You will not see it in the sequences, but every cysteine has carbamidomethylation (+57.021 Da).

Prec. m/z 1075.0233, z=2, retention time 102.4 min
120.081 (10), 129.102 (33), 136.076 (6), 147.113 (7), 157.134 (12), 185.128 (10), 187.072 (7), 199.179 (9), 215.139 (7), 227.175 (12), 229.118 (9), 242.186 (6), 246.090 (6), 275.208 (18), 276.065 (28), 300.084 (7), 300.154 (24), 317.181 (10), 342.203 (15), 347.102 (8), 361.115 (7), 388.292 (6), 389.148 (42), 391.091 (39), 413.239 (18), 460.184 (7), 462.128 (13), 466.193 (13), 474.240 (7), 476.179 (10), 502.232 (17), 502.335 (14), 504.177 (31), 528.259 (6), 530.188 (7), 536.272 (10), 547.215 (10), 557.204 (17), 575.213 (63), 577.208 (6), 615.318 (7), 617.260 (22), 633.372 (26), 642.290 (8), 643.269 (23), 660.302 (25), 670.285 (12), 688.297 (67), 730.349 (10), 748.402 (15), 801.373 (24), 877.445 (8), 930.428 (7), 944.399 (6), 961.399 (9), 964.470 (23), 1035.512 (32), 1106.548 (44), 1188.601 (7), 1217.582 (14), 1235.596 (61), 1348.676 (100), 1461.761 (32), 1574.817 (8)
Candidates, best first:
- LADCDLIIEAASEDMNIKK | 90%
Mods: only the fixed ones
Formula: C90H153N23O33S2
Theoretical neutral mass: 2148.0443 Da
Backbone bonds with an ion: 17 of 18
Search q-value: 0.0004
Observed mass: 2148.032 Da
Fragment matches: 129.102 [y1-H2O]; 147.113 [y1]; 157.134 [a2]; 185.128 [b2]; 187.072 [internal AD]; 199.179 [internal LI-CO]; 227.175 [internal LI]; 229.118 [internal DL]; 242.186 [internal IK]; 246.090 [internal MN]; 275.208 [y2]; 276.065 [internal DC]; 300.154 [b3]; 342.203 [internal DLI]; 347.102 [internal ADC]; 361.115 [internal DMN]; 388.292 [y3]; 389.148 [internal CDL]; 391.091 [internal DCD]; 460.184 [b4]; 462.128 [internal ADCD]; 502.232 [internal CDLI]; 502.335 [y4]; 504.177 [internal DCDL]; 547.215 [a5]; 557.204 [b5-H2O]; 575.213 [b5]; 633.372 [y5]; 660.302 [a6]; 670.285 [b6-H2O]; 688.297 [b6]; 748.402 [y6]; 801.373 [b7]; 877.445 [y7]; 964.470 [y8]; 1035.512 [y9]; 1106.548 [y10]; 1217.582 [y11-H2O]; 1235.596 [y11]; 1348.676 [y12]; 1461.761 [y13]

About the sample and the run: Experimental condition: organism: Clostridium kluyveri-dominated enrichment culture; material: cell pellet; medium: mineral medium. The protease used was trypsin. Acquisition: HCD on Q Exactive.